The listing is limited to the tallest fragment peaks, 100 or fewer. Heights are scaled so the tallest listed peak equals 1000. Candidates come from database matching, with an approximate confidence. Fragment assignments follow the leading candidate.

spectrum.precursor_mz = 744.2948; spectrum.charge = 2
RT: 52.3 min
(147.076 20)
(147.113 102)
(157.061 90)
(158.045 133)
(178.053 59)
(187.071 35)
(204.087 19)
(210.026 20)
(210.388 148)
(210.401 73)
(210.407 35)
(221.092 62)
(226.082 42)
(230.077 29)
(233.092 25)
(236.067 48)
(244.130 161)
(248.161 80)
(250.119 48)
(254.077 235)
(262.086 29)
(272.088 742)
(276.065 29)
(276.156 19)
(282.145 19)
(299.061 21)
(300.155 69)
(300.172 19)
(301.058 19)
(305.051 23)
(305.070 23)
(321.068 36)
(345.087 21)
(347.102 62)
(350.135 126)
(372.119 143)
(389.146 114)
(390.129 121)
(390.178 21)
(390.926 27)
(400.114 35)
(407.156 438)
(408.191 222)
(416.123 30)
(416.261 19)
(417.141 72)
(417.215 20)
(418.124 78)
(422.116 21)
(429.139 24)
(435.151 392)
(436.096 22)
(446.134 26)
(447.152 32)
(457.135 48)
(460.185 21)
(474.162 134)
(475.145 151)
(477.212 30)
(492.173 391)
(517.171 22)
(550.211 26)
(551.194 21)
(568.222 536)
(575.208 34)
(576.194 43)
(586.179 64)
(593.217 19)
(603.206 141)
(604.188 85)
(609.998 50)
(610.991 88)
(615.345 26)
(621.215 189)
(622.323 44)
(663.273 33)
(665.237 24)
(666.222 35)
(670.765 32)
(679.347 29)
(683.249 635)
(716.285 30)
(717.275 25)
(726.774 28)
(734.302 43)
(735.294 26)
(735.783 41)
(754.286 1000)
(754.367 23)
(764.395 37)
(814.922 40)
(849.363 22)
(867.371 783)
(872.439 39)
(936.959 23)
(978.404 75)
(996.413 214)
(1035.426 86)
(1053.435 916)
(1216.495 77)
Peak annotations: y1 (147.113), y2 (248.161), y3 (408.191), y4 (568.222), y5 (683.249), y6 (754.286), y7 (867.371), y8 (996.413), y9 (1053.435), y10 (1216.495), b1 (158.045), b2 (272.088), b3 (435.151), b4 (492.173), b5 (621.215), b6 (734.302), y3-H2O (390.178), y4-H2O (550.211), y4-NH3 (551.194), y5-H2O (665.237), y5-NH3 (666.222), y7-H2O (849.363), y8-H2O (978.404), y9-H2O (1035.426), b2-H2O (254.077), b3-H2O (417.141), b3-NH3 (418.124), b4-H2O (474.162), b4-NH3 (475.145), b5-H2O (603.206), b5-NH3 (604.188), b6-H2O (716.285), b6-NH3 (717.275), a3 (407.156), a5 (593.217), precursor-H2O++ (735.294), precursor-NH3++ (735.783), internal-GE (187.071), internal-YG (221.092), internal-C(cam)T (262.086), internal-DC(cam) (276.065), internal-GEL-H2O (282.145), internal-GEL (300.155), internal-C(cam)C(cam) (321.068), internal-ADC(cam) (347.102), internal-YGE (350.135), internal-C(cam)C(cam)T (422.116), internal-DC(cam)C(cam) (436.096), internal-LADC(cam) (460.185)
Putative IDs:
1. (fo)-ENYGELADC(cam)C(cam)TK	0.90
Elemental formula: C59H90N16O25S2
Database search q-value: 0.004
Protein match: Albumin (Alb, P07724)
Observed mass: 1486.575 Da
Stretches of unproven order: none

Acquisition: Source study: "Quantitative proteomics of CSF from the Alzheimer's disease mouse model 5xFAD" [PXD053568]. Material from Mus musculus was analysed. Sample conditions: material: cerebrospinal fluid. Digestion: trypsin. Instrument and fragmentation method: Q Exactive HF, HCD.